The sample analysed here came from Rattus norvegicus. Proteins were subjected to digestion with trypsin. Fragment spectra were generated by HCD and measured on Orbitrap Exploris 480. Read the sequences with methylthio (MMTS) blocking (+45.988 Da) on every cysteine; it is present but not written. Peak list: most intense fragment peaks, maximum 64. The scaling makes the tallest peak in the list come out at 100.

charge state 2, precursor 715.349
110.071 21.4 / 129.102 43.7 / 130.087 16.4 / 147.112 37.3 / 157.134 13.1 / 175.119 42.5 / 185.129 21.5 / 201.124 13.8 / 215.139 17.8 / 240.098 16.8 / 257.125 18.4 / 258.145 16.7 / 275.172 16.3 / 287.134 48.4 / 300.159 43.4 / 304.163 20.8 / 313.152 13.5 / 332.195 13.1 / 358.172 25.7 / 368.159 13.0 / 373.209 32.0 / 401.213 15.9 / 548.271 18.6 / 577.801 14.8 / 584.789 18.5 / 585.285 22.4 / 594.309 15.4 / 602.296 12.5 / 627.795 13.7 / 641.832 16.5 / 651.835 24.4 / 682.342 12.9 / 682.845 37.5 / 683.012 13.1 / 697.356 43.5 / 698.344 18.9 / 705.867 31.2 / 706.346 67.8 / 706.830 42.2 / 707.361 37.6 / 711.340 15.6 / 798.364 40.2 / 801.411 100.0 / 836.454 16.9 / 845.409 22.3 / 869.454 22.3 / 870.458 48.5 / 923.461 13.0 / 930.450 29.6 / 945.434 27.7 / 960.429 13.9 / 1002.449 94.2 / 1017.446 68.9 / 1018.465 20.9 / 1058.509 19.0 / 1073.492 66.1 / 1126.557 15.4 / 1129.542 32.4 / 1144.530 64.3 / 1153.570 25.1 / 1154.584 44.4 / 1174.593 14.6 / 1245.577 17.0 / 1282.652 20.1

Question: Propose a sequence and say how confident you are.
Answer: LADLGDSEGQAPEK [99%]

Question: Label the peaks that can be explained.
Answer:
  129.102 y1-H2O
  130.087 y1-NH3
  147.112 y1
  157.134 a2
  185.129 b2
  257.125 int GQA
  258.145 y2-H2O
  300.159 b3
  373.209 y3
  585.285 b6
  706.346 parent-H2O(2+)
  706.830 parent-NH3(2+)
  845.409 y8
  960.429 y9
  1017.446 y10
  1245.577 y12

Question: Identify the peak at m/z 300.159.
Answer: m/z 300.159 is due to b3, that is, the first 3 residues (LAD), charge 1+.

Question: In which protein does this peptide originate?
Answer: G-patch domain and KOW motifs-containing protein (Gpkow, G3V8Z3), residues 30 to 43.

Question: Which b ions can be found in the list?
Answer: b2, b3 and b6.